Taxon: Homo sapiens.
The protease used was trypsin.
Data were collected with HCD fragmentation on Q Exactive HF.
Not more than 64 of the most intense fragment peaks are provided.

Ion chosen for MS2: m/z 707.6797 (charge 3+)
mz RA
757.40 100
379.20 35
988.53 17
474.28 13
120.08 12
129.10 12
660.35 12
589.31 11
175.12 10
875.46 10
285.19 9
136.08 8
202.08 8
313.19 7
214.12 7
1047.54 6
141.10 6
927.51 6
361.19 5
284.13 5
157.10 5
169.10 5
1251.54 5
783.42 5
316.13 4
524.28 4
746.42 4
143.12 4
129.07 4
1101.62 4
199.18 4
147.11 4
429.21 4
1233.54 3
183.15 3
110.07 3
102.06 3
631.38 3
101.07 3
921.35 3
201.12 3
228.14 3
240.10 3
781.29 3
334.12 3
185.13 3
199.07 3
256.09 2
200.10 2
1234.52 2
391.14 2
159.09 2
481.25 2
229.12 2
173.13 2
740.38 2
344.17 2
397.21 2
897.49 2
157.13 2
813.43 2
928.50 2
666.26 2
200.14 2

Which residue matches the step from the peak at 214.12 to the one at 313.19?
Peak-to-peak difference 99.07; matches valine (V), residue mass 99.07.

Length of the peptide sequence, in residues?
Residue count: 20.

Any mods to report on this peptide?
Yes. Present: oxidation on M8.

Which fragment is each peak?
y1 175.12; y3 474.28; y4 589.31; y5 660.35; y6 757.40; y6^2 379.20; y8 927.51; b2 157.10; b3 214.12; b4 313.19; b13 1251.54; y2-17 344.17; y6-17 740.38; b13-17 1234.52; a2 129.10; a4 285.19; int PA-28 141.10; int PA 169.10; int AQ 200.10; int DI-28 201.12; int DI 229.12; int PAD 284.13; int IPAD 397.21; immonium Q 101.07; immonium F 120.08; immonium W 159.09

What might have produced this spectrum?
GVGVFGDM(ox)AQDTGIPADIWR
Assignment confidence: very strong

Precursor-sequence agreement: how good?
+8.3 ppm, based on a calculated m/z of 707.6738.

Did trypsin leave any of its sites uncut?
There are none.

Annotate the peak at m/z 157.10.
The annotation at m/z 157.10 is b2, which stands for the first 2 residues (GV), charge 1+.